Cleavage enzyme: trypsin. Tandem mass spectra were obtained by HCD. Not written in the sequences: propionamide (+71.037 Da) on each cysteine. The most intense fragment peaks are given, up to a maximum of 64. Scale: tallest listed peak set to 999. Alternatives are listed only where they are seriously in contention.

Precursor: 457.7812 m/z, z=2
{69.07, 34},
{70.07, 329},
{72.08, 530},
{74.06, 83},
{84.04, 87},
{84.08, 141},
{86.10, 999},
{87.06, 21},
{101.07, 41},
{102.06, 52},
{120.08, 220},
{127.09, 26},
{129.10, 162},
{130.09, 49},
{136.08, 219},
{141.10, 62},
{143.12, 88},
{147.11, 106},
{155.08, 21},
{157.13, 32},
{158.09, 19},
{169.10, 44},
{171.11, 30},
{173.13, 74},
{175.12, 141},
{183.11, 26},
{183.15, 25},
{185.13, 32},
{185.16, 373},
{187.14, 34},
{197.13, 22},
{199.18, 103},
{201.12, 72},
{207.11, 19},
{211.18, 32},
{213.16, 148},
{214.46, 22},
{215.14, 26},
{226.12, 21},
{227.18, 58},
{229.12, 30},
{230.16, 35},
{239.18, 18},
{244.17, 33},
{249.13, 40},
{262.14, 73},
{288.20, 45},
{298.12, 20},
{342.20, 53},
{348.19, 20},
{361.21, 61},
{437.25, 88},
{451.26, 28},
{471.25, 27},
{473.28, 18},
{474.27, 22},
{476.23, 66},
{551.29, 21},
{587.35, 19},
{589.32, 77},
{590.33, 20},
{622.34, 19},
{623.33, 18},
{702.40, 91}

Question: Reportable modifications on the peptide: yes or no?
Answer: No modifications to list.

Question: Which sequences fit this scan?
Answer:
1. VLIIDVDK - firm, 99%

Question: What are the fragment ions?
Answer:
ion	m/z
Imm-L/I	86.10
Imm-V	72.08
a2	185.16
y1-18	129.10
b2	213.16
Imm-K-17	84.08
y1	147.11
internal LI-28	199.18
y6	702.40
y5	589.32
y2	262.14
internal ID-28	201.12
y3	361.21
internal LI	227.18
internal IID	342.20
y1-17	130.09
internal ID	229.12